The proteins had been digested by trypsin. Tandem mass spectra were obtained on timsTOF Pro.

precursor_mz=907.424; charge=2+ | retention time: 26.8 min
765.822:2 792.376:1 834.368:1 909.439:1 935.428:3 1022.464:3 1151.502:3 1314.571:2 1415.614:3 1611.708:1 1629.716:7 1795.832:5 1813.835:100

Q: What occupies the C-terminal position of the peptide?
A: That is lysine (K).

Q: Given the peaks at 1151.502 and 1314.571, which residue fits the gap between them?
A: For a gap of 163.069, the match is tyrosine (Y), with residue mass 163.063.

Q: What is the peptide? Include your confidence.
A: ALVDTYESPDHYFEK
Probability: 0.99
Runners-up: nothing close

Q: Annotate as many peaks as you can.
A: {"765.822": "y12++", "792.376": "b7+", "834.368": "b14++", "935.428": "y7+", "1022.464": "y8+", "1151.502": "y9+", "1314.571": "y10+", "1415.614": "y11+", "1611.708": "y13-H2O+", "1629.716": "y13+", "1813.835": "prec+"}

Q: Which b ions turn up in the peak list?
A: b7 and b14.

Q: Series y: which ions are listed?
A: y7, y8, y9, y10, y11, y12 and y13.

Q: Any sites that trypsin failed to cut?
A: No missed sites.